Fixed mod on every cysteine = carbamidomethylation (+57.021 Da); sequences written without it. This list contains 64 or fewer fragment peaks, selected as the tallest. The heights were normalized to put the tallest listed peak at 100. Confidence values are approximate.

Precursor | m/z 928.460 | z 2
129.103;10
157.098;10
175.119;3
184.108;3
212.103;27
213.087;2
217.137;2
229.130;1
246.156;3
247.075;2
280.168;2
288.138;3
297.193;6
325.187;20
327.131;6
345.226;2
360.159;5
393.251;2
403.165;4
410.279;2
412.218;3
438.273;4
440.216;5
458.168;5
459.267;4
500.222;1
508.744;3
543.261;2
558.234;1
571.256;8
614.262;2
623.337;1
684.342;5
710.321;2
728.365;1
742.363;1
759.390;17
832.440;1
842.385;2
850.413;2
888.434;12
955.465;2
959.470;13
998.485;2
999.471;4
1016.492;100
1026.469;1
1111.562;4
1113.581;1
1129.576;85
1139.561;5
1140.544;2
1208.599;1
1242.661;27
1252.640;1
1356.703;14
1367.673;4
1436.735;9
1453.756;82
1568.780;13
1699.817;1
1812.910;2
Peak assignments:
* 175.119 = y1+
* 246.156 = y2+
* 345.226 = y3+
* 459.267 = y4+
* 759.390 = y6+
* 888.434 = y7+
* 959.470 = y8+
* 1016.492 = y9+
* 1129.576 = y10+
* 1242.661 = y11+
* 1356.703 = y12+
* 1453.756 = y13+
* 1568.780 = y14+
* 1699.817 = y15+
* 850.413 = y15++
* 157.098 = b1+
* 288.138 = b2+
* 403.165 = b3+
* 500.222 = b4+
* 614.262 = b5+
* 229.130 = y2-NH3+
* 742.363 = y6-NH3+
* 998.485 = y9-H2O+
* 999.471 = y9-NH3+
* 1111.562 = y10-H2O+
* 1436.735 = y13-NH3+
* 710.321 = b6-NH3+
* 129.103 = a1+
* 184.108 = int. PN-CO
* 212.103 = int. PN
* 213.087 = int. DP
* 247.075 = int. MD
* 325.187 = int. PNI
* 327.131 = int. DPN
* 438.273 = int. PNII
* 440.216 = int. DPNI
* 458.168 = int. MDPN
Sequences that fit:
- [Carbamyl]-IMDPNIIGAEHYNVAR (0.85)
Modifications: carbamylation on the N-terminus
Backbone bonds with an ion: 14 of 15
Neutral mass: 1854.905 Da
Order not shown by the fragments: H11-Y12

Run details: Species in the dataset: Spodoptera frugiperda and Trichoplusia ni. Experimental condition: strain: High Five; material: cells; extract: tryptic peptides, high pH reversed-phase prefractionated; method: MaxQuant Andromeda peak list, HCD FTMS. The peptides result from digestion with trypsin. Fragments with a clear isotope pattern were recalculated as singly charged ions.